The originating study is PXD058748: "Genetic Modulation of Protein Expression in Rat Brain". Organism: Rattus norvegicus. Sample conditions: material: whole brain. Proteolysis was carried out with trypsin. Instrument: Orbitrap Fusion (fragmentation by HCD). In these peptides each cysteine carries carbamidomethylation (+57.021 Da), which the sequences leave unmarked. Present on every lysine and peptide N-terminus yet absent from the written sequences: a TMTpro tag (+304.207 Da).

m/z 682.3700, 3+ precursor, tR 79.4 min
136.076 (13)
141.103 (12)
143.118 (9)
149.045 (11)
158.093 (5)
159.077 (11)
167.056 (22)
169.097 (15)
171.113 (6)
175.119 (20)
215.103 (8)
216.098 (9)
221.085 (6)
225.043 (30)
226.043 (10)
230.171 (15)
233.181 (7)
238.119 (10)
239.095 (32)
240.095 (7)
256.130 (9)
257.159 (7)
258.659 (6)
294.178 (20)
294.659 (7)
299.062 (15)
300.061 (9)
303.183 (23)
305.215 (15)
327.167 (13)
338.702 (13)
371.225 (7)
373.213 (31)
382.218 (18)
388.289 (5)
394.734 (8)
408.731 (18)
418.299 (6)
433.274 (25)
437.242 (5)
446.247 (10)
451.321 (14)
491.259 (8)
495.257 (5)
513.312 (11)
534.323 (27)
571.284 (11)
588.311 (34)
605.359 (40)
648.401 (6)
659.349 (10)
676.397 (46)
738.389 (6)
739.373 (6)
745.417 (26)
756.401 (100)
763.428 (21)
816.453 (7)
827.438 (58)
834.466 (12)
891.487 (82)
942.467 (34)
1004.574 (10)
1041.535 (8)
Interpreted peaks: {"int(AP-CO)": 141.10, "int(GL-CO)": 143.12, "y1-NH3": 158.09, "int(AS)": 159.08, "int(AP)": 169.10, "int(GL)": 171.11, "y1": 175.12, "int(VD)": 215.10, "int(SAG)": 216.10, "int(APS-H2O)": 238.12, "int(APS)": 256.13, "y6++": 294.66, "intact tag": 305.22, "int(APSA)": 327.17, "b1": 433.27, "y5": 491.26, "int(PAPSAA)": 495.26, "b2": 534.32, "y6-NH3": 571.28, "y6": 588.31, "b3": 605.36, "a4": 648.40, "y7": 659.35, "b4": 676.40, "y8-H2O": 738.39, "y8-NH3": 739.37, "b5-H2O": 745.42, "y8": 756.40, "b5": 763.43, "b6-H2O": 816.45, "y9": 827.44, "b6": 834.47, "b7": 891.49, "y10": 942.47, "b8": 1004.57, "y11": 1041.54}
Possible peptides:
1. QTAASAGLVDAPAPSAASR - very high, 99%
Modified residues: only the fixed ones
Molecular formula: C80[13C]7H146N24[15N]2O30
Monoisotopic mass: 2044.0874 Da
Error: +0.4 ppm
Bond coverage: 15 of 18
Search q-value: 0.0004
From protein: Synapsin-2 (Syn2, Q63537)
Residues: 94-112
Organism: Rattus norvegicus
Order not fixed by the main ion series: S15-S18